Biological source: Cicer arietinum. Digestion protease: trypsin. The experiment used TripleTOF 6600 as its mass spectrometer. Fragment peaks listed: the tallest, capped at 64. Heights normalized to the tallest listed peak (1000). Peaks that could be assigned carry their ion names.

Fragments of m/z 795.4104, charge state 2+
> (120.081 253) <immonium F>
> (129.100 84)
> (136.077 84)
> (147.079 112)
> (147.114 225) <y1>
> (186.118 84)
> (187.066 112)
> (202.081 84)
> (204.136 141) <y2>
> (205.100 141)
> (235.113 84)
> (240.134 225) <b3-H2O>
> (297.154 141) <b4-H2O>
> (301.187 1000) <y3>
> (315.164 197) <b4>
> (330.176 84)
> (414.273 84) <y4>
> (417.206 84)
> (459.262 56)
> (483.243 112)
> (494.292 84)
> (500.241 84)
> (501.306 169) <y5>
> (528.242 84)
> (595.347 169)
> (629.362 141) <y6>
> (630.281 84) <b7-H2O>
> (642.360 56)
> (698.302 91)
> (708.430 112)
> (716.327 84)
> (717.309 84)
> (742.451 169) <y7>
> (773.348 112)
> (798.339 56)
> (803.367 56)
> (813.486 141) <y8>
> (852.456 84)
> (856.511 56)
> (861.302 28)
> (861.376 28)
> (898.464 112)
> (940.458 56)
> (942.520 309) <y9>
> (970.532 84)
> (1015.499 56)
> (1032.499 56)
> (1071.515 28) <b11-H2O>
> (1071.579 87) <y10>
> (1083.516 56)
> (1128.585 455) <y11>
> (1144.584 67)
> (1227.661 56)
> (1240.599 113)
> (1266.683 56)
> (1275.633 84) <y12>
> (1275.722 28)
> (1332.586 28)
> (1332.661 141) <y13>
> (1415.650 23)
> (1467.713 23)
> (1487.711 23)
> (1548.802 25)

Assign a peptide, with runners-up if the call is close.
{"GSLGFGEEALQSLPGK": "99%"}

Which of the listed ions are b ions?
b4.

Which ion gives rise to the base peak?
For m/z 301.187, the assignment is y3: the last 3 residues (PGK), charge 1+.